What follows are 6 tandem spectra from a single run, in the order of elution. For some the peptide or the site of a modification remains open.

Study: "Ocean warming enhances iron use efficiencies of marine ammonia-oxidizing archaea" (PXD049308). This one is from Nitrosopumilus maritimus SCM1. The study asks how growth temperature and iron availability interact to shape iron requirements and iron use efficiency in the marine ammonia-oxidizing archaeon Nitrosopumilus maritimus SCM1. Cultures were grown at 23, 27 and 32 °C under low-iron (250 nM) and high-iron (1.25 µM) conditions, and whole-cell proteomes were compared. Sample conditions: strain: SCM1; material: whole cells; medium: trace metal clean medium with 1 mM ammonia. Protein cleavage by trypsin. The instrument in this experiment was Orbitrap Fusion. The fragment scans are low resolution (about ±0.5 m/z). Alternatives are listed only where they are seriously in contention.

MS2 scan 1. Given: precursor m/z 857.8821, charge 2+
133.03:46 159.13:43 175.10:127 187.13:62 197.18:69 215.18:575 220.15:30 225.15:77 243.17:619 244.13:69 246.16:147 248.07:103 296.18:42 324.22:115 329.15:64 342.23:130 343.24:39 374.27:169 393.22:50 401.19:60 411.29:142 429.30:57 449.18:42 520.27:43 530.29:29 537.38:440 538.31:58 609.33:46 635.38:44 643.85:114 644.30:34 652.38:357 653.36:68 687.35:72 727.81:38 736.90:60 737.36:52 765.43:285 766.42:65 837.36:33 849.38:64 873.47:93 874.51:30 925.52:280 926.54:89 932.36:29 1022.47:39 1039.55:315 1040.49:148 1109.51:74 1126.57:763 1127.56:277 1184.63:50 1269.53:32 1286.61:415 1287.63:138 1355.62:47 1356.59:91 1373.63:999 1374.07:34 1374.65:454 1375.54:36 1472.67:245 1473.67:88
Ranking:
1. EIVSC(cam)SNC(cam)LDYQAR (confidence 0.99)
Modified residues: carbamidomethylation on C5 and carbamidomethylation on C8
Backbone bonds with an ion: 12 of 13
Protein: Serine--tRNA ligase (serS, A9A4V3)
Protein positions: 347-360
Residues the ladder does not order: E1-I2
Fragment matches:
1373.63	y11
1126.57	y9
243.17	b2
215.18	a2
537.38	y4
1286.61	y10
652.38	y5
1039.55	y8
765.43	y6
925.52	y7
1127.56	y9 13C
1472.67	y12
374.27	y3
1040.49	y8 13C
246.16	y2
411.29	b4-H2O
1287.63	y10 13C
342.23	b3
175.10	y1
324.22	b3-H2O
643.85	y10^2+
1356.59	y11-NH3
926.54	y7 13C
1473.67	y12 13C
225.15	b2-H2O
1109.51	y9-NH3
687.35	y11^2+
653.36	y5 13C
766.42	y6 13C
736.90	y12^2+
538.31	y4 13C
429.30	b4
1355.62	y11-H2O
635.38	y5-NH3
1022.47	y8-NH3
1269.53	y10-NH3
932.36	b8-H2O

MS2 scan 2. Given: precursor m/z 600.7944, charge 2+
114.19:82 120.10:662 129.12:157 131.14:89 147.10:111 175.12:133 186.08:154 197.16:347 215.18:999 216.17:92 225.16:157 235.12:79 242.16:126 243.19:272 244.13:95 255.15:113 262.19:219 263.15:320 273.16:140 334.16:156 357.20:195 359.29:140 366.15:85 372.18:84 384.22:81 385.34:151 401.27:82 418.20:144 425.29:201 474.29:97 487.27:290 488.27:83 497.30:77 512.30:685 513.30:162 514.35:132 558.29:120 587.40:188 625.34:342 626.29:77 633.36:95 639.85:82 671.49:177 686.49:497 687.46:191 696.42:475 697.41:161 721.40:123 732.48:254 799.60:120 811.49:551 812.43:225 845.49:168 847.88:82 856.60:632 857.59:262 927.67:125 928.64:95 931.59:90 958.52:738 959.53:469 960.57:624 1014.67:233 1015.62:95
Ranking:
1. EIFDAISYDK (confidence 0.99)
Modified residues: none
Backbone bonds with an ion: 8 of 9
Protein: Aminopeptidase (Nmar_0957, A9A2E2)
Protein positions: 368-377
Residues the ladder does not order: E1-I2
Fragment matches:
215.18	a2
958.52	y8
512.30	y4
120.10	Imm-F
811.49	y7
696.42	y6
959.53	y8 13C
625.34	y5
487.27	b4-H2O
243.19	b2
812.43	y7 13C
262.19	y2
425.29	y3
671.49	b6-H2O
513.30	y4 13C
697.41	y6 13C
225.16	b2-H2O
129.12	y1-H2O
558.29	b5-H2O
147.10	y1
372.18	b3-H2O
488.27	b4-H2O 13C
626.29	y5 13C

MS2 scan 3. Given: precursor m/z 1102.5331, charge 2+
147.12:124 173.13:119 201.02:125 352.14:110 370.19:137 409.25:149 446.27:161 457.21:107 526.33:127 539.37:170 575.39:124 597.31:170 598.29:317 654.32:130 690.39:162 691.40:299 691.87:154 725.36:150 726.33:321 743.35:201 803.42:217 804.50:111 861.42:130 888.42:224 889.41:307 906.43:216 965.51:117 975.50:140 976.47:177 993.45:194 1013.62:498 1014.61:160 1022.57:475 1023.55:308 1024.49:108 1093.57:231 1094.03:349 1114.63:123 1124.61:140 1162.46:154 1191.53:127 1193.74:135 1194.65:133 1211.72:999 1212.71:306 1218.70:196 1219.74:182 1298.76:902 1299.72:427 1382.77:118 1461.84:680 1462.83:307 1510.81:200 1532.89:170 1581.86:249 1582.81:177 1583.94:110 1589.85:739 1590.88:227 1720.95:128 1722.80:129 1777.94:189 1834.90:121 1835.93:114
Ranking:
1. GPNTGGMGAYSPTPIIDEDLAK (confidence 0.99)
Modified residues: none
Backbone bonds with an ion: 15 of 21
Protein: Phosphoribosylamine--glycine ligase (purD, A9A4N7)
Protein positions: 220-241
Residues the ladder does not order: G1-T4, P14-I15, D19-A21
Fragment matches:
1211.72	y11
1298.76	y12
1589.85	y15
1461.84	y13
1013.62	y9
1299.72	y12 13C
726.33	b9-NH3
598.29	b7-NH3
1462.83	y13 13C
889.41	b10-NH3 or y17^2+
1212.71	y11 13C
1093.57	parent-H2O^2+
1590.88	y15 13C
888.42	b10-H2O
803.42	y7
906.43	b10
743.35	b9
993.45	b11
1777.94	y17
976.47	b11-NH3
597.31	b7-H2O
1532.89	y14
690.39	y6
446.27	y4
1014.61	y9 13C
725.36	b9-H2O
409.25	b5-H2O
975.50	b11-H2O
370.19	b4
1193.74	y11-H2O
654.32	b8-H2O
1720.95	y16
1191.53	b13
147.12	y1
575.39	y5
1114.63	y10
1834.90	y18
965.51	a11
1835.93	y18 13C
804.50	y7 13C
352.14	b4-H2O

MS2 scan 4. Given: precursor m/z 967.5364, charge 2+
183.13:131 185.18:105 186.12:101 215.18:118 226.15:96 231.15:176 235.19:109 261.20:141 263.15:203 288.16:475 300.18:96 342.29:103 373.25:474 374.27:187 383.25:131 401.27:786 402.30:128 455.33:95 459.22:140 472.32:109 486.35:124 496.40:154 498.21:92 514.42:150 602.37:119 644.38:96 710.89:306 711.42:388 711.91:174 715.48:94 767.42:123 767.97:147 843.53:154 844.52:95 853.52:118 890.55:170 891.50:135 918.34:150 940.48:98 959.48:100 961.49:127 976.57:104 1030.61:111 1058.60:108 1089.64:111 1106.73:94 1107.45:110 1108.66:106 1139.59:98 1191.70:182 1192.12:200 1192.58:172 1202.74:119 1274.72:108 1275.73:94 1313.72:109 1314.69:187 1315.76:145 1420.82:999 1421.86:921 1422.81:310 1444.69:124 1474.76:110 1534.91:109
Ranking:
1. TEGIIPALESAHAIAEAIK (confidence 0.90)
Modified residues: none
Backbone bonds with an ion: 8 of 18
Protein: Tryptophan synthase beta chain (trpB, A9A2A0)
Protein positions: 341-359
Residues the ladder does not order: T1-E2, P6-L8, E9-H12, I14-A15, E16-K19
Fragment matches:
1420.82	y14
1421.86	y14 13C
401.27	b4
288.16	b3
373.25	a4
710.89	y14^2+
1191.70	a12
231.15	b2
496.40	b5-H2O
514.42	b5
383.25	b4-H2O
402.30	b4 13C
486.35	a5
767.42	a8 or y15^2+
1474.76	b15
1139.59	y11
644.38	y6
715.48	y7

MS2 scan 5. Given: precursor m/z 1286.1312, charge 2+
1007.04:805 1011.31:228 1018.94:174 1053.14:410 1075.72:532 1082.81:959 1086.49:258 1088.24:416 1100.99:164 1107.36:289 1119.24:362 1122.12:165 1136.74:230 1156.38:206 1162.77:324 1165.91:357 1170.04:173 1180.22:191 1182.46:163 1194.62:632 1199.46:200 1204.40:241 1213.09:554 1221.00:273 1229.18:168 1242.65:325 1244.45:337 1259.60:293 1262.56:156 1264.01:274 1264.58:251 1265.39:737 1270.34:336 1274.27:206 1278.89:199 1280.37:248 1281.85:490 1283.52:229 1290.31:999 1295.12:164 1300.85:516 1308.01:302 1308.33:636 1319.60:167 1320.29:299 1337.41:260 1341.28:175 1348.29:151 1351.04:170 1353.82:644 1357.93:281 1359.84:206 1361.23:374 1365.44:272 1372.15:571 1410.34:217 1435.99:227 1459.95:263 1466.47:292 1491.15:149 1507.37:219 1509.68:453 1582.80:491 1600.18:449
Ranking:
1. QQILDDIQGTYDIVSDLTDQYK (confidence 0.60)
Fragment matches:
1011.31	b9

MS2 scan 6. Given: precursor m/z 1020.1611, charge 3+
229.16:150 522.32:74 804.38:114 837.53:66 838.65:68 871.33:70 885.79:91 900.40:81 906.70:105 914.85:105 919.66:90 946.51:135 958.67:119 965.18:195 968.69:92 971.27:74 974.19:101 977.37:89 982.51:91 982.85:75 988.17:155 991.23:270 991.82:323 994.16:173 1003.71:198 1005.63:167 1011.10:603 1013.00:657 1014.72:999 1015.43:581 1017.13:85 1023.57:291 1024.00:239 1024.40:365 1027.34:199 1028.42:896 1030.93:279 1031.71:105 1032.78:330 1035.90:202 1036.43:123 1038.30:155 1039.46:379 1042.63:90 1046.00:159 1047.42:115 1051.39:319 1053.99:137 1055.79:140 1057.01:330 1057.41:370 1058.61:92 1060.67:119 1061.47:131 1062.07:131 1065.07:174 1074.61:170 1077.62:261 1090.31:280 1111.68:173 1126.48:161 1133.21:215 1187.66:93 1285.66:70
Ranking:
1. DIANGTAVNVVTMVFGNMGDDSATGVVFTR (confidence 0.60)
Fragment matches:
229.16	b2
946.51	b19^2+
1061.47	b21^2+
522.32	y4
1285.66	y25-H2O^2+
838.65	b9-H2O
837.53	y16^2+